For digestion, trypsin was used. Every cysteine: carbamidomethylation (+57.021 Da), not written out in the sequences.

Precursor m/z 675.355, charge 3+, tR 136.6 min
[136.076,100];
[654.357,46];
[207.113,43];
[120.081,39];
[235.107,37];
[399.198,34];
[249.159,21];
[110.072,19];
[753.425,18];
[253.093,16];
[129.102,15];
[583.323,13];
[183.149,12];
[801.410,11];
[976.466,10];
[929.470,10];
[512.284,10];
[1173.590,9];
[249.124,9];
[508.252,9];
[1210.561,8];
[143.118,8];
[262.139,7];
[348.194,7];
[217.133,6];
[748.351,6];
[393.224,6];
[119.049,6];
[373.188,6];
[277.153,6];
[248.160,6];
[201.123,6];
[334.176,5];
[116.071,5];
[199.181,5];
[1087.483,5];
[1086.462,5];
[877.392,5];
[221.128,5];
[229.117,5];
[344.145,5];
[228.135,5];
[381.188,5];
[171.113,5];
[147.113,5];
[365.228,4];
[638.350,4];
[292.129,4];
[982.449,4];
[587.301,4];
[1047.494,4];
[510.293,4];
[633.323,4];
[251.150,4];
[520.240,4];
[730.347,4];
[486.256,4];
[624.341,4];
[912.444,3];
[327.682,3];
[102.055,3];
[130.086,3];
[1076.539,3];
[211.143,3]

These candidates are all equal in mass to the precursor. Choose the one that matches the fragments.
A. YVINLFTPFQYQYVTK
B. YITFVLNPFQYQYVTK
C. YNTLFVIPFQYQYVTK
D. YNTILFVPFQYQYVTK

Candidate B.

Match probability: 99%
What each peak is:
y1: 147.113
y2: 248.160
y4: 510.293
y5: 638.350
y6: 801.410
y7: 929.470
y8: 1076.539
y9: 1173.590
y9^2: 587.301
b2: 277.153
b5: 624.341
y1-H2O: 129.102
y1-NH3: 130.086
y2-NH3^2: 116.071
y7-NH3: 912.444
a2: 249.159
int. TFV: 348.194
int. PFQ: 373.188
imm. F: 120.081
imm. Y: 136.076
Further peaks fit a co-eluting peptide: YAVEDFKEIDPIFGTM[Oxidation]KDFENLVAAIHDK [z=5] - b2 235.107, y2 262.139, b3 334.176, y3 399.198, y4 512.284, y5 583.323, y6 654.357, y7 753.425, b8 982.449, b10 1210.561